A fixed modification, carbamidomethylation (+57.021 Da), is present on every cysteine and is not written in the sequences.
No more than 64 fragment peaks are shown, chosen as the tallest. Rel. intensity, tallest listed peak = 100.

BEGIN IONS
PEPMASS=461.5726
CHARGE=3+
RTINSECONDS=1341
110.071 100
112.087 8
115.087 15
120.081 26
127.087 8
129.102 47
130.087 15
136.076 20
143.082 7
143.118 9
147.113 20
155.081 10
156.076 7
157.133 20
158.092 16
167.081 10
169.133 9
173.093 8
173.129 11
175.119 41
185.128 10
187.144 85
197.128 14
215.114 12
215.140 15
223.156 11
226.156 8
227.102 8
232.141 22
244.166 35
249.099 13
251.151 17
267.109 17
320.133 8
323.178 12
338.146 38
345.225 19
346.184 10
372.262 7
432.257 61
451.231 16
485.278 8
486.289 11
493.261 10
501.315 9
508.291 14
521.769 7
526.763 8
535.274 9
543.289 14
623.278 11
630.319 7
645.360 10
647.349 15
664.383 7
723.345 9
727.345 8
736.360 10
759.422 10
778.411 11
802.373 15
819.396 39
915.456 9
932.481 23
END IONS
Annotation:
110.071,H immonium
112.087,R-NH3 immonium
157.133,a2
158.092,y1-NH3
175.119,y1
185.128,b2
215.114,y2-NH3
223.156,int HL-CO
232.141,y2
249.099,int EH-H2O
251.151,int HL
267.109,int EH
338.146,int AEH
345.225,y3
432.257,y4
451.231,b4
526.763,y10-NH3++
535.274,y10++
543.289,y5-NH3
630.319,y6-NH3
647.349,y6
736.360,b7
802.373,y8-NH3
819.396,y8
915.456,y9-NH3
932.481,y9
Match: IAEHLGDSQSLGR [0.99]
Modifications: none; Formula: C57H95N19O21; Error: +0.7 ppm; Share of listed intensity explained: 51%; Backbone bonds with an ion: 9 of 12; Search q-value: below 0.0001; From protein: 1-phosphatidylinositol 3-phosphate 5-kinase (PIKFYVE, Q9Y2I7); Protein positions: 1138-1150; Species: Homo sapiens

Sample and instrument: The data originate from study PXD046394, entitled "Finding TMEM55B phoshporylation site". Sampled organism(s): Homo sapiens. Sample details: strain: U2OS; material: cells; genotype: TMEM55B wild type-GFP expression (adenovirus); treatment: sodium arsenite; dose: 300 µM; time: 2 h; extract: GFP pull-down, gel band, chymotrypsin digest. The fragmentation method was HCD, and the measurements were made on Orbitrap Fusion Lumos.